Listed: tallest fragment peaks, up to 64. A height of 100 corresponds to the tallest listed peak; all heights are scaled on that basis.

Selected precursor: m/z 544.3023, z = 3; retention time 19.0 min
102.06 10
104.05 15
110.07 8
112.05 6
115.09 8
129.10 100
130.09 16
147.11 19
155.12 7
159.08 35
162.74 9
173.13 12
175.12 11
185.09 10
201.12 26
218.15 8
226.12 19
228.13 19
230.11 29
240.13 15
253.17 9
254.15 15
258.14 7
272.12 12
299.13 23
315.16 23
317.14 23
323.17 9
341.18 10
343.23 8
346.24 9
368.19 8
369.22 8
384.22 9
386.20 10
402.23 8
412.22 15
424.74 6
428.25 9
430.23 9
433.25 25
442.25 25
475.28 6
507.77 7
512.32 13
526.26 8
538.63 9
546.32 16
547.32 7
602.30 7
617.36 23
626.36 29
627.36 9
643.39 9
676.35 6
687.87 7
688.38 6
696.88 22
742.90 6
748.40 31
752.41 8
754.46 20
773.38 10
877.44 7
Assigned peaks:
* 147.11 = y1 +K
* 218.15 = y2 +A
* 346.24 = y3 +K
* 475.28 = y4 +E
* 546.32 = y5 +A
* 617.36 = y6 +A
* 748.40 = y7 +M
* 877.44 = y8 +E
* 512.32 = b4
* 626.36 = b5 +N
* 754.46 = b6 +K
* 442.25 = b7 2+ +E
* 507.77 = b8 2+ +M
* 742.90 = b13 2+
* 129.10 = y1-H2O
* 130.09 = y1-NH3
* 201.12 = y2-NH3
* 253.17 = b2-NH3
* 369.22 = b6-NH3 2+
* 433.25 = b7-H2O 2+
* 538.63 = precursor-NH3 3+
* 272.12 = int(AAE)
* 102.06 = Imm-E
* 104.05 = Imm-M
Plausible peptides: {"LRELNKEMAAEKAK": "99%"}
Mass error: -1.3 ppm
Share of listed intensity explained: 48%
Precursor neutral mass: 1629.885 Da
Residues whose order the peaks leave open: L1-L4

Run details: Sample source (organism): Homo sapiens. The digesting enzyme was trypsin. Mass spectrometer: Orbitrap Exploris 240. Fragmentation method: HCD.